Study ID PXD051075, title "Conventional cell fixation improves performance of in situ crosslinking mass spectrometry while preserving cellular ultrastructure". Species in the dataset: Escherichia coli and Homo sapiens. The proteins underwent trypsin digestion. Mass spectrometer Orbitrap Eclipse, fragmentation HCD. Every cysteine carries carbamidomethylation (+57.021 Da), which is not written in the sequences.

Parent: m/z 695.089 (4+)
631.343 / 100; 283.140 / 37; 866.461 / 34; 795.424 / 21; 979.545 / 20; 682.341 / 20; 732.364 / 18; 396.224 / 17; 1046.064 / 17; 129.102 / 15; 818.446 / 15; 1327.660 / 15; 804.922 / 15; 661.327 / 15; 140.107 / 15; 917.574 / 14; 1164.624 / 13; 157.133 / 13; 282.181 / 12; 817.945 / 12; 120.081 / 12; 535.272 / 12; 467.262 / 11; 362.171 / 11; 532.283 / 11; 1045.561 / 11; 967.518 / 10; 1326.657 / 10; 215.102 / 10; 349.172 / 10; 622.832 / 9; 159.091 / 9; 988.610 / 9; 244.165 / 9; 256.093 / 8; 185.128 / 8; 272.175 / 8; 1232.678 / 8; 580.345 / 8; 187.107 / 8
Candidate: AIMTYVSSFYHAFSGAQK(prop)AETAANR
Estimated confidence: 35%
Other possibilities: none close
Neutral mass: 2776.327 Da
Ion assignments:
y5	532.283
y6	661.327
y7	732.364
b2	185.128
a2	157.133
imm(F)	120.081